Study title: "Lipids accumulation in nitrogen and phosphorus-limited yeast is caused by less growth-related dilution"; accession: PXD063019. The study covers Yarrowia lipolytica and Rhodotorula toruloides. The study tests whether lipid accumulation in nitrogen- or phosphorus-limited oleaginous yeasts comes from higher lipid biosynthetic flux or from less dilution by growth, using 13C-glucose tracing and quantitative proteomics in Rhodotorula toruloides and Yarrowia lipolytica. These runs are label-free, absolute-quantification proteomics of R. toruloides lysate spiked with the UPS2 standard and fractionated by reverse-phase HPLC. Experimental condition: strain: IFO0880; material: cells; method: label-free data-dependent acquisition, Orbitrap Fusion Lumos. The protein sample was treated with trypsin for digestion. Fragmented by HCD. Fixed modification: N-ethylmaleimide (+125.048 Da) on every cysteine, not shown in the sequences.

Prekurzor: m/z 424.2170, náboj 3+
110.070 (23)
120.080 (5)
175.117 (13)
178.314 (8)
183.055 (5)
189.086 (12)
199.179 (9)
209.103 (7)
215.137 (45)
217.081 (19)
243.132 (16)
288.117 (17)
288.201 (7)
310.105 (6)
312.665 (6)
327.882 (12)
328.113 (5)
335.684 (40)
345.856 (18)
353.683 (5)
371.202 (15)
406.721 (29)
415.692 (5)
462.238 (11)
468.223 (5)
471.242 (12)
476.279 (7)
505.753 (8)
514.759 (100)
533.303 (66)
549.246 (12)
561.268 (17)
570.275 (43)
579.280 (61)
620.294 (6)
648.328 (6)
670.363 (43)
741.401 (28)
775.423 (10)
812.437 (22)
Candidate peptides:
  IESEAAHGTVTR: 0.99
Molecular formula: C52H87N17O20 | Specificity: one end was not made by the enzyme | Order not shown by the fragments: T9-T11
Matched peaks:
514.759 y10²⁺
533.303 y5
579.280 y11²⁺
215.137 a2
670.363 y6
570.275 y11-H2O²⁺
335.684 y6²⁺
406.721 y8²⁺
741.401 y7
110.070 imm H
812.437 y8
217.081 internal ES
288.117 internal SEA
243.132 b2
371.202 y7²⁺
175.117 y1
189.086 internal ES-CO
471.242 y9²⁺
462.238 y9-H2O²⁺
505.753 y10-H2O²⁺
209.103 internal AH
476.279 y4